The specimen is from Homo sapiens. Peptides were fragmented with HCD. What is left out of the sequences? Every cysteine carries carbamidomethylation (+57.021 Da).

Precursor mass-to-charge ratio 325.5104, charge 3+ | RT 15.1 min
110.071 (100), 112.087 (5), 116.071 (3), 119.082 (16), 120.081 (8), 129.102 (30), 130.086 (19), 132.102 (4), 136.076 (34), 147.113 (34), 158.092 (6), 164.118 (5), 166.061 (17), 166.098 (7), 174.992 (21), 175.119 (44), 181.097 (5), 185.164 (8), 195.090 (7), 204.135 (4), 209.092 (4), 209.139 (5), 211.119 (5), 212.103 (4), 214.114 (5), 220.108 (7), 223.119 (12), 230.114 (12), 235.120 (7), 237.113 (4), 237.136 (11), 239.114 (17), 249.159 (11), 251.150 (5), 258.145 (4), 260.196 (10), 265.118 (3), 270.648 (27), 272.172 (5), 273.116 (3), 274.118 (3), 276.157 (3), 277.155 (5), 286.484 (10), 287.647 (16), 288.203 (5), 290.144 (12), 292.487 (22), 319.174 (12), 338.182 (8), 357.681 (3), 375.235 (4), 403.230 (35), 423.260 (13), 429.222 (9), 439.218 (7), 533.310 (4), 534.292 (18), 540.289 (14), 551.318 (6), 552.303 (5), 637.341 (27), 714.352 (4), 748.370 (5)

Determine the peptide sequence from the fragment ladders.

For the precursor at m/z 325.5104 in charge state 3+, the neutral mass is 973.509 Da.

y ladder from the C-terminus, baseline water + proton = 19.018:
y1 175.119: +156.101 = R
y2 290.144: +115.025 = D
y3 403.230: +113.086 = L/I
y4 540.289: +137.059 = H
y5 637.341: +97.052 = P
End of the y ladder to MH+: 337.18 = an unread stretch

We read the b series from the N-terminus, starting from a proton (1.007):
b2 237.136: +236.129 = a gap, perhaps H + V
b3 338.182: +101.046 = T

That gives [gap 236.129]TPHLDR; these steps do not settle the rest. L = Leu or Ile.

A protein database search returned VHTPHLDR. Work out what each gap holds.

The gap of 236.129 is VH, calculated 236.127.
Peptide mass: 973.509 Da (calculated).

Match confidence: very high
Peak identities: 175.119: y1+ +R, 290.144: y2+ +D, 403.230: y3+ +L, 540.289: y4+ +H, 270.648: y4++, 637.341: y5+ +P, 319.174: y5++, 292.487: y7+++ +HT, 237.136: b2+ +VH, 338.182: b3+ +T, 158.092: y1-NH3+, 273.116: y2-NH3+, 429.222: y7-H2O++, 209.139: a2+, 110.071: immonium H, 112.087: immonium R-NH3